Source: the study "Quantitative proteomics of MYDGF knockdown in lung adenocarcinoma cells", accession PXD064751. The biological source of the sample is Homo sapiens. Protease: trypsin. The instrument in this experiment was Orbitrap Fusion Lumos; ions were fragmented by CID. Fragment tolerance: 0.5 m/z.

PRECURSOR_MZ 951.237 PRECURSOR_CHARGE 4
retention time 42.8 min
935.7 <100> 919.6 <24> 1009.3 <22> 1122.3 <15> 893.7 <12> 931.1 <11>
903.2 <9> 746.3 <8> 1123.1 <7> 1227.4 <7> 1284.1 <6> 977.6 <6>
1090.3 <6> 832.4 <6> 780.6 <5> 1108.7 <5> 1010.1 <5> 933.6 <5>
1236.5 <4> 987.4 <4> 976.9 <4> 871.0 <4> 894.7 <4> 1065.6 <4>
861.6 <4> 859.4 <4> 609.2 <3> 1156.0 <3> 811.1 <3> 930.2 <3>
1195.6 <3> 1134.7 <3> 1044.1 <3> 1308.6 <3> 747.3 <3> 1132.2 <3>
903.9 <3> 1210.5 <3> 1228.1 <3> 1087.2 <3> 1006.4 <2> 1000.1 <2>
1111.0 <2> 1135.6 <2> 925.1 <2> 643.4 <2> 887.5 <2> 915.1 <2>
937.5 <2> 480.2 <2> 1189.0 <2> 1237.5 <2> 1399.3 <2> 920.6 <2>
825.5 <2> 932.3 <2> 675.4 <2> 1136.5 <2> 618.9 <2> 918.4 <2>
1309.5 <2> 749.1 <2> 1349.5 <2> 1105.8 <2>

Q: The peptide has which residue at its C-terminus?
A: Arginine, written R.

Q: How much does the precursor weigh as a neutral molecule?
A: By the relation M = (m/z − 1.00728) × 4, M is 3800.919 Da.

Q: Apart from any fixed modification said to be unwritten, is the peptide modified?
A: Yes. To report: a TMT 6/10/11-plex tag on the N-terminus, oxidation on M1 and oxidation on M23.

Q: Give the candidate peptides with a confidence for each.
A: (tmt)-M(ox)AVQFELEDLNLRPDPEPLLTEM(ox)IHEAAYR - very high, 99%

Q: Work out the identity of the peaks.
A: b15 2+ at 1009.3 | b17 2+ at 1122.3 | y15 2+ at 893.7 | b13 2+ at 903.2 | y6 at 746.3 | b19 2+ at 1227.4 | b6-H2O at 933.6 | y10 at 1236.5 | y7 at 859.4 | y5 at 609.2 | b9 at 1308.6 | y6 M+1 at 747.3 | y8 at 1006.4 | y10 M+1 at 1237.5 | b9 M+1 at 1309.5

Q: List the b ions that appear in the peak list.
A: b9, b13, b15, b17 and b19.

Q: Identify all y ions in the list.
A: y5, y6, y7, y8, y10 and y15.

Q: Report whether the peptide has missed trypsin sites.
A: None were missed.